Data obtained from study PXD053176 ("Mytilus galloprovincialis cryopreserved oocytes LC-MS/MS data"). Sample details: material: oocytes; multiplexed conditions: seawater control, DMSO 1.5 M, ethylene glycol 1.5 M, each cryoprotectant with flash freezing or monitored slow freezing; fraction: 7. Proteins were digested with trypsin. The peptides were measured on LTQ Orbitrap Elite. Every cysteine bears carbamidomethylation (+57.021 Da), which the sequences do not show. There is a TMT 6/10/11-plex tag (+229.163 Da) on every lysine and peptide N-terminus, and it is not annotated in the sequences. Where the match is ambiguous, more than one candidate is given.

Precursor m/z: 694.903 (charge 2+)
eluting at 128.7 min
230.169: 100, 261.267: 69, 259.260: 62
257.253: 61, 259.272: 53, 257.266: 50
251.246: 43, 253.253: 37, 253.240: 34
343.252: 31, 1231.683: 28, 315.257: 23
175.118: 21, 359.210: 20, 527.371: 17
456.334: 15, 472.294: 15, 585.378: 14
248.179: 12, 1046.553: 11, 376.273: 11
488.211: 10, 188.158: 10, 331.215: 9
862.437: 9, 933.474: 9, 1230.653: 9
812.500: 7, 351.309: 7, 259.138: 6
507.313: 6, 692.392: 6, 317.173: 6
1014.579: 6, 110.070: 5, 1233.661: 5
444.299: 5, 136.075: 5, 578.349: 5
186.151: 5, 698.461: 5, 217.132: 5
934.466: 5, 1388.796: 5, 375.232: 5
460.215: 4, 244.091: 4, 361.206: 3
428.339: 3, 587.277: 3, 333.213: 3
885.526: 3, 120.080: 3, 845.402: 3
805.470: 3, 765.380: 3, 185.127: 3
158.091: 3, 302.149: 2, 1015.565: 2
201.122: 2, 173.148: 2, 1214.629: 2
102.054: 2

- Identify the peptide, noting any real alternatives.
  1. LIAPFGGEVTR (high, 99%)

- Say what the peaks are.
  Imm-E (102.054), Imm-F (120.080), y1-NH3 (158.091), y1 (175.118), intact tag (230.169), y2-NH3 (259.138), a1 (315.257), b1 (343.252), y3 (375.232), a2 (428.339), b2 (456.334), b3 (527.371), y7 (765.380), y8-NH3 (845.402), y8 (862.437), b7 (885.526), y9 (933.474), b8 (1014.579), y10 (1046.553), precursor (1388.796)
Further peaks fit a co-eluting peptide: EILLNAMK/2 at m/z 695.43, with y1 (376.273), b2 (472.294), y2 (507.313), y3 (578.349), b3 (585.378), y4 (692.392), b4 (698.461), y5 (805.470), b5 (812.500)